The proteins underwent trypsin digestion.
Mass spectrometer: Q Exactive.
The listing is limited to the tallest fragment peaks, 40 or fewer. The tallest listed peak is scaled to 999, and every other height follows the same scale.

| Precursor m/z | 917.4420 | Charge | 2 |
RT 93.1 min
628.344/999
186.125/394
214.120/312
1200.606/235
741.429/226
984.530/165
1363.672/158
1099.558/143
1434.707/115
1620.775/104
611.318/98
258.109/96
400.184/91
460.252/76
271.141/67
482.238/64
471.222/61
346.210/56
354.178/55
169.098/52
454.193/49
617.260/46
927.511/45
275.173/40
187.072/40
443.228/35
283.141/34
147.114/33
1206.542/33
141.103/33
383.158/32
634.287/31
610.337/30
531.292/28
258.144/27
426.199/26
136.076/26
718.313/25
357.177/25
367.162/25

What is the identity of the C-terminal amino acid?
Lysine, written K.

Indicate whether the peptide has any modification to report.
No, there is none to report.

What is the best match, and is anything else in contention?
{"NVGEAYTDGWLPANAQK": "secure, 99%"}

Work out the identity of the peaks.
136.076 is Imm-Y, 141.103 is PA-28 internal, 147.114 is y1, 169.098 is PA internal, 186.125 is a2, 187.072 is GE internal, 214.120 is b2, 258.109 is GEA internal, 258.144 is y2-17, 271.141 is b3, 275.173 is y2, 283.141 is PAN internal, 346.210 is y3, 354.178 is PANA internal, 357.177 is VGEA internal, 383.158 is b4-17, 400.184 is b4, 443.228 is y4-17, 454.193 is b5-17, 460.252 is y4, 471.222 is b5, 482.238 is PANAQ internal, 531.292 is y5, 611.318 is y6-17, 617.260 is b6-17, 628.344 is y6, 634.287 is b6, 718.313 is b7-17, 741.429 is y7, 927.511 is y8, 984.530 is y9, 1099.558 is y10, 1200.606 is y11, 1206.542 is b11, 1363.672 is y12, 1434.707 is y13, 1620.775 is y15

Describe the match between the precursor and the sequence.
The computed m/z is 917.4419; the error is therefore +0.1 ppm.

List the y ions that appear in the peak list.
y1, y2, y3, y4, y5, y6, y7, y8, y9, y10, y11, y12, y13 and y15.

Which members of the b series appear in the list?
b2, b3, b4, b5, b6 and b11.

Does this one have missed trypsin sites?
The peptide contains none.